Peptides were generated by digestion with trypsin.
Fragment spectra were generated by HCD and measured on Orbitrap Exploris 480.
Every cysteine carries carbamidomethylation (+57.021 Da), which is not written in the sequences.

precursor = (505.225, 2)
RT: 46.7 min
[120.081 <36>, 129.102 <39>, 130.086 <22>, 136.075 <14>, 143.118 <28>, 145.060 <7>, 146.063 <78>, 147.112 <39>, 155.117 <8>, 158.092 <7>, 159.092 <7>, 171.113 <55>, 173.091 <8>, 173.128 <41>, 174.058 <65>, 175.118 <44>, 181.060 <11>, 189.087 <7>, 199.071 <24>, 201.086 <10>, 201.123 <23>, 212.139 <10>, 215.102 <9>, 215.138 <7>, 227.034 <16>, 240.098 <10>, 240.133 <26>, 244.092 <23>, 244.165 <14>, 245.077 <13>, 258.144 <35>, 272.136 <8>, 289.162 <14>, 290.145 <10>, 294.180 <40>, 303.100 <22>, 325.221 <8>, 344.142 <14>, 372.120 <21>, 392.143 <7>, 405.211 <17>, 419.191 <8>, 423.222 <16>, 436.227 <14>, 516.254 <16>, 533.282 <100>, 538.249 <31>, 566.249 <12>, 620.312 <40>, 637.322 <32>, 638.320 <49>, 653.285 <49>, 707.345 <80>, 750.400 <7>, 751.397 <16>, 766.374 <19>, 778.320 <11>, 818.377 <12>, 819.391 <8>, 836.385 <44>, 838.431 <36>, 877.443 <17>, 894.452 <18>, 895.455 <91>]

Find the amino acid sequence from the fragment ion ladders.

A neutral mass of 1008.435 Da follows from the precursor at m/z 505.225 with charge 2+.

We read the y series from the C-terminus, starting from water plus a proton (19.018):
y1 175.118: +156.100 = R
y2 289.162: +114.044 = N
y3 436.227: +147.065 = F
y4 533.282: +97.055 = P
y5 620.312: +87.030 = S
y6 707.345: +87.033 = S
y7 836.385: +129.040 = E
From the final y ion to the full peptide (MH+): 173.06 = M with the terminal +42.01

Reading the b ions from the N-terminus, with a proton (1.007) as the start:
b1 174.058: +173.051 = M with the terminal +42.01
b2 303.100: +129.042 = E

Peptide match [Acetyl]-MESSPFNR; calc. mass 1008.433 Da.

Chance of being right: 99%
Peak annotations: F immonium at 120.081, a1 at 146.063, y1-17 at 158.092, b1 at 174.058, y1 at 175.118, y2-17 at 272.136, y2 at 289.162, b2 at 303.100, b3-18 at 372.120, int. SSPF at 419.191, y3 at 436.227, y4-17 at 516.254, y4 at 533.282, y5 at 620.312, y6 at 707.345, y7-18 at 818.377, y7 at 836.385
Apparently also in the isolation window: LGSLVDEFK, 2+, precursor 504.28. Ions: y1 at 147.112, b2 at 171.113, b3 at 258.144, y2 at 294.180, y3 at 423.222, y4 at 538.249, y6 at 750.400, y8 at 894.452